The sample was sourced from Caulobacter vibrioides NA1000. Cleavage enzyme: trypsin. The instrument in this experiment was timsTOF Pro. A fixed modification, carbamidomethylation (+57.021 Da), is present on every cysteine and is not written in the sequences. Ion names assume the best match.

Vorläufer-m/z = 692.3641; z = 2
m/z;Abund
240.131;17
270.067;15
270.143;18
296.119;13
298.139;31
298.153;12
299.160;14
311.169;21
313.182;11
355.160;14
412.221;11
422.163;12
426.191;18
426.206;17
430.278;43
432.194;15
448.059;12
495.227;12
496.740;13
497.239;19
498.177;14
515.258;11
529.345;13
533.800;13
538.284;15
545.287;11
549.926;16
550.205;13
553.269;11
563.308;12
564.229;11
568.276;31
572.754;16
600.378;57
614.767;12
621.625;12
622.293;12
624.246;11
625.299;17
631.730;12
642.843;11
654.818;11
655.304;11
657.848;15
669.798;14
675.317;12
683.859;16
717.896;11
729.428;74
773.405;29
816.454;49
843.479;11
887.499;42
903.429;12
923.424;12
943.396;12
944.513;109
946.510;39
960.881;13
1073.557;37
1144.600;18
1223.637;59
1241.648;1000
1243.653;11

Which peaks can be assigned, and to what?
430.28 y4, 529.35 y5, 600.38 y6, 729.43 y7, 816.45 y8, 887.50 y9, 944.51 y10, 1073.56 y11, 1144.60 y12, 1241.65 y13, 240.13 b3, 311.17 b4, 497.24 b6, 568.28 b7, 655.30 b8, 1223.64 y13-H2O, 683.86 prec-NH3 2+, 298.14 internal PAE, 355.16 internal PAEG

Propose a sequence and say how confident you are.
1) AAPAEGASEAVLAAR: 99%

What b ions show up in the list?
b3, b4, b6, b7 and b8.

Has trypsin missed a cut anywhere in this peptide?
There are none.